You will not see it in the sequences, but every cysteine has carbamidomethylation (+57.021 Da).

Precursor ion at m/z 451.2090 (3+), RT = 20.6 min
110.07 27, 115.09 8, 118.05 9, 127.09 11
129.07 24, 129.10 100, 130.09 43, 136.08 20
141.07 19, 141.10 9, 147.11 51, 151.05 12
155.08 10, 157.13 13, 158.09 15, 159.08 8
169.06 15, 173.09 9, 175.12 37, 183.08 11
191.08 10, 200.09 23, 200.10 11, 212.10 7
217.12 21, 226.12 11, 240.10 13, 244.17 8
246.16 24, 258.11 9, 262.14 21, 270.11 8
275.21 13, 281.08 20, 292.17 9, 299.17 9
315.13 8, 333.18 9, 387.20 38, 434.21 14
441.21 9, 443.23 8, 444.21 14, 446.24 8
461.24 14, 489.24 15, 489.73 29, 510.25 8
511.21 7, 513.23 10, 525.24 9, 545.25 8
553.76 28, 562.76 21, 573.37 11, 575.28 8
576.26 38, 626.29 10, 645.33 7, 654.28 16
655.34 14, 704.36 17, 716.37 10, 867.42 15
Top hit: (ac)-NAEQYKDQADK (prob. 99%)
Molecular formula: C56H86N16O23; Calculated mass: 1350.6052 Da; Mass error: -0.0 ppm; Bonds covered: 8 of 10; Species: Homo sapiens; Precursor neutral mass: 1350.605 Da
Marked peaks:
110.07 27 unknown, 115.09 8 unknown, 118.05 9 unknown, 127.09 11 unknown
129.07 24 a_1, 129.10 100 y_1-H2O, 130.09 43 y_1-NH3, 136.08 20 immonium Y
141.07 19 unknown, 141.10 9 unknown, 147.11 51 y_1, 151.05 12 unknown
155.08 10 unknown, 157.13 13 unknown, 158.09 15 unknown, 159.08 8 unknown
169.06 15 unknown, 173.09 9 unknown, 175.12 37 unknown, 183.08 11 unknown
191.08 10 unknown, 200.09 23 unknown, 200.10 11 a_2, 212.10 7 unknown
217.12 21 unknown, 226.12 11 unknown, 240.10 13 unknown, 244.17 8 unknown
246.16 24 unknown, 258.11 9 unknown, 262.14 21 y_2, 270.11 8 unknown
275.21 13 unknown, 281.08 20 unknown, 292.17 9 unknown, 299.17 9 unknown
315.13 8 int(DQA), 333.18 9 y_3, 387.20 38 unknown, 434.21 14 y_7++
441.21 9 unknown, 443.23 8 y_4-H2O, 444.21 14 y_4-NH3, 446.24 8 unknown
461.24 14 y_4, 489.24 15 y_8-H2O++, 489.73 29 y_8-NH3++, 510.25 8 unknown
511.21 7 unknown, 513.23 10 unknown, 525.24 9 unknown, 545.25 8 unknown
553.76 28 y_9-H2O++, 562.76 21 y_9++, 573.37 11 unknown, 575.28 8 unknown
576.26 38 y_5, 626.29 10 unknown, 645.33 7 unknown, 654.28 16 unknown
655.34 14 unknown, 704.36 17 y_6, 716.37 10 unknown, 867.42 15 y_7

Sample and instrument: Sample from Homo sapiens. Conditions of this sample: clinical group: histologically normal; time: adult; material: platelets; extract: SDS-PAGE gel protein fractionation; method: gel fractionation, LTQ Orbitrap Elite; fraction: 02. For digestion, trypsin was used. Fragmentation used: HCD.